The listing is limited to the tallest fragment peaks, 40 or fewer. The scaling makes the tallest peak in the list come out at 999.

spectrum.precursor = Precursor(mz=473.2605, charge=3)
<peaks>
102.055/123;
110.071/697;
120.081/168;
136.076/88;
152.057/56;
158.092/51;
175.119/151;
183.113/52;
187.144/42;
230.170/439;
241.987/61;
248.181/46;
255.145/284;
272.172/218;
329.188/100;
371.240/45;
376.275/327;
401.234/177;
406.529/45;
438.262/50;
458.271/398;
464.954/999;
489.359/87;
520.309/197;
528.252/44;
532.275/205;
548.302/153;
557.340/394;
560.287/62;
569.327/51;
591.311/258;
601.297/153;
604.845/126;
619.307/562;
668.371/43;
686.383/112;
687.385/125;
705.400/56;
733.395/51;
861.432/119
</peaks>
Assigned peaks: 175.119 = y_1 +R; 272.172 = y_2 +P; 371.240 = y_3 +V; 458.271 = y_4 +S; 557.340 = y_5 +V; 686.383 = y_6 +E; 532.275 = b_4; 619.307 = b_5 +S; 861.432 = b_7 +IE; 158.092 = y_1-NH3; 255.145 = y_2-NH3; 668.371 = y_6-H2O; 601.297 = b_5-H2O; 591.311 = a_5; 102.055 = Imm-E; 230.170 = tag ion
Suggested sequence: [TMT6plex]-MGGGSIEVSVPR, 99%
PTMs: a TMT 6/10/11-plex tag on the N-terminus; Chemical formula: C57[13C]4H105N16[15N]O19S; Theoretical neutral mass: 1416.7598 Da; Matched intensity: 48%; Backbone bonds with an ion: 8 of 11; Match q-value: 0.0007; Protein: Far upstream element-binding protein 3 (FUBP3, Q96I24); Position in protein: 251-262; Species: Homo sapiens; Neutral mass: 1416.760 Da

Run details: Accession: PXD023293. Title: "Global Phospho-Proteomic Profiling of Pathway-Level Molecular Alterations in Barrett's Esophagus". Sample origin: Homo sapiens. Sample details: material: esophageal biopsy; multiplexed: Barrett's esophagus, paired adjacent normal and non-Barrett's control biopsies. Digestion enzyme: trypsin. Measurements were performed with Q Exactive HF-X as the instrument. These are deconvoluted peaks, so an ion of higher charge, the precursor included, can appear at its 1+ m/z.